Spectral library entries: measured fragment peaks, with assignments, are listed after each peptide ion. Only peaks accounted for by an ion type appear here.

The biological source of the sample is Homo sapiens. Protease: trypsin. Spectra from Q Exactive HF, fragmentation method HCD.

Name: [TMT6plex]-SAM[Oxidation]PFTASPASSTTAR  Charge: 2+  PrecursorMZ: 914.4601
• [158.092,102] y1-NH3
• [169.097,97] internal PA
• [175.119,331] y1
• [217.134,84] internal PF-CO
• [230.170,751] cleaved tag
• [238.119,88] internal ASP-H2O
• [245.129,67] internal PF
• [246.156,84] y2
• [256.129,113] internal ASP
• [289.207,328] a1
• [317.202,595] b1
• [328.166,66] internal PFT-H2O
• [346.176,55] internal PFT
• [347.203,55] y3
• [360.244,418] a2
• [370.229,85] b2-H2O
• [388.239,1000] b2
• [448.252,81] y4
• [471.276,683] b3-CH4SO
• [535.274,173] b3
• [622.315,56] y6
• [715.397,247] b5-CH4SO
• [773.379,106] y8-NH3
• [790.406,378] y8
• [816.444,122] b6-CH4SO
• [877.437,260] y9
• [882.460,680] precursor-CH4SO++
• [887.482,141] b7-CH4SO
• [948.475,326] y10
• [974.514,219] b8-CH4SO
• [1038.511,65] b8
• [1049.521,192] y11
• [1196.592,78] y12
• [1275.632,94] b11-H2O
• [1293.644,812] b11
• [1376.679,220] y14-CH4SO
• [1447.714,167] y15-CH4SO
Conf.: 99%

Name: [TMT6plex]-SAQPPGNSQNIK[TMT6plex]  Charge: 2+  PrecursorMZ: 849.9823
• [230.170,905] cleaved tag
• [269.124,119] internal PGN
• [289.207,130] a1
• [317.202,398] b1
• [356.156,57] internal PGNS
• [360.244,269] a2
• [366.177,75] internal PPGN
• [370.229,64] b2-H2O
• [376.276,544] y1
• [388.239,653] b2
• [453.210,44] internal PPGNS
• [484.214,50] internal PGNSQ
• [488.302,396] a3
• [489.360,209] y2
• [516.298,1000] b3
• [543.809,48] y8++
• [544.310,59] y8++ isotope
• [581.268,44] internal PPGNSQ
• [592.335,152] y9++
• [592.838,174] y9++ isotope
• [603.403,187] y3
• [613.349,47] b4
• [818.493,113] y5
• [881.465,48] b7
• [989.558,144] y7
• [1086.613,190] y8
• [1183.662,418] y9
Conf.: 99%

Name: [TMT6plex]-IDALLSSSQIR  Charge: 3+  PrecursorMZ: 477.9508
• [112.087,21] Imm-R-NH3
• [147.076,54] internal SS-CO
• [157.061,25] internal SS-H2O
• [158.092,77] y1-NH3
• [173.128,25] internal LS-CO
• [175.071,62] internal SS
• [175.119,219] y1
• [198.087,28] internal SQ-H2O
• [201.123,22] internal LS
• [216.098,97] internal SQ
• [230.170,309] cleaved tag
• [271.176,84] y2-NH3
• [288.203,53] y2
• [303.130,19] internal SSQ
• [315.259,88] a1
• [343.253,82] b1
• [390.162,24] internal SSSQ
• [399.235,41] y3-NH3
• [416.261,55] y3
• [430.286,26] a2
• [458.281,1000] b2
• [486.267,25] y4-NH3
• [501.323,161] a3
• [503.293,166] y4
• [529.318,942] b3
• [572.317,23] y5-H2O
• [590.326,180] y5
• [614.407,181] a4
• [642.402,497] b4
• [659.347,45] y6-H2O
• [677.357,496] y6
• [755.485,24] b5
• [772.431,35] y7-H2O
• [790.442,94] y7
Conf.: 99%

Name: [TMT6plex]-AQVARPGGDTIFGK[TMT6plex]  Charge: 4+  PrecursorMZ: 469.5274
• [120.081,907] Imm-F
• [155.082,25] internal PG
• [177.102,22] internal FG-CO
• [205.097,15] internal FG
• [212.103,32] internal PGG
• [230.170,229] cleaved tag
• [273.212,37] a1
• [290.686,15] y3++
• [301.207,58] b1
• [327.130,83] internal PGGD
• [376.276,172] y1
• [378.240,76] b5++
• [401.271,13] a2
• [429.266,88] b2
• [433.297,726] y2
• [483.788,35] b8++
• [500.339,19] a3
• [528.334,68] b3
• [541.301,1000] b9++
• [580.366,380] y3
• [582.820,85] b10-H2O++
• [591.825,113] b10++
• [599.371,51] b4
• [738.446,114] b5-NH3
• [755.471,13] b5
• [1081.598,22] b9
Conf.: 99%

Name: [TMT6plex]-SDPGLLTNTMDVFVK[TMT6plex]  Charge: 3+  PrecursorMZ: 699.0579
• [120.081,646] Imm-F
• [155.082,57] internal PG
• [188.103,48] internal TN-CO
• [197.129,72] internal LT-H2O
• [198.088,85] internal TN-H2O
• [213.087,49] internal DP
• [215.139,71] internal LT
• [216.098,204] internal TN
• [230.170,700] cleaved tag
• [247.075,64] internal MD
• [268.165,44] internal PGL
• [299.135,81] internal TNT-H2O
• [317.146,61] internal TNT
• [317.202,68] b1
• [348.122,62] internal TMD
• [376.276,1000] y1
• [432.229,868] b2
• [475.344,547] y2
• [558.309,42] a4
• [586.304,563] b4
• [622.413,507] y3
• [721.481,152] y4
• [784.477,86] a6
• [812.471,365] b6
• [836.509,125] y5
• [895.508,73] b7-H2O
• [913.519,98] b7
• [967.549,57] y6
• [1027.562,53] b8
Conf.: 99%